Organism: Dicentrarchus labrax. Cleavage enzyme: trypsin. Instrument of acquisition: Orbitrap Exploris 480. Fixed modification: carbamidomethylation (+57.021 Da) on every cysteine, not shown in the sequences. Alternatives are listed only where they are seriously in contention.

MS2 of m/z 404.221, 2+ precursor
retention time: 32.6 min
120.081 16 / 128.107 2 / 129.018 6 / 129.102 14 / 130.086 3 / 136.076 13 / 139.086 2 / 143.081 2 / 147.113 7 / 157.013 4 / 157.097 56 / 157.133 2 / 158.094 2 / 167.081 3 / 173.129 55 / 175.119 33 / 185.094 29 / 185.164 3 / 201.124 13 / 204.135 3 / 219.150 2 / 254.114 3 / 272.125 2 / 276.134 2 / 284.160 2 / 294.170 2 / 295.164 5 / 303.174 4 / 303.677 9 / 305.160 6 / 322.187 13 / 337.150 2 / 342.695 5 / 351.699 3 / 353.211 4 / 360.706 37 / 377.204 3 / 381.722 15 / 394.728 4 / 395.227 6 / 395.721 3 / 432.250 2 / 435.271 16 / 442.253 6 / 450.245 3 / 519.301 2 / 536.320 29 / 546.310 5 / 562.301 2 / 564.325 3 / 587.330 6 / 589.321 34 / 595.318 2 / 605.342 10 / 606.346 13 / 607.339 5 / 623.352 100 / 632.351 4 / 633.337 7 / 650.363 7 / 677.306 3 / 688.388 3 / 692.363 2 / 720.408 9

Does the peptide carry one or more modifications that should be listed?
None.

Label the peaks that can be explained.
* 175.119 = y(1)
* 322.187 = y(2)
* 435.271 = y(3)
* 536.320 = y(4)
* 623.352 = y(5)
* 720.408 = y(6)
* 360.706 = y(6)^2+
* 185.094 = b(2)
* 272.125 = b(3)
* 158.094 = y(1)-NH3
* 305.160 = y(2)-NH3
* 605.342 = y(5)-H2O
* 303.174 = y(5)-H2O^2+
* 351.699 = y(6)-H2O^2+
* 167.081 = b(2)-H2O
* 254.114 = b(3)-H2O
* 157.097 = a(2)
* 120.081 = Imm-F

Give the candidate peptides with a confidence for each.
SPSTLFR (99%)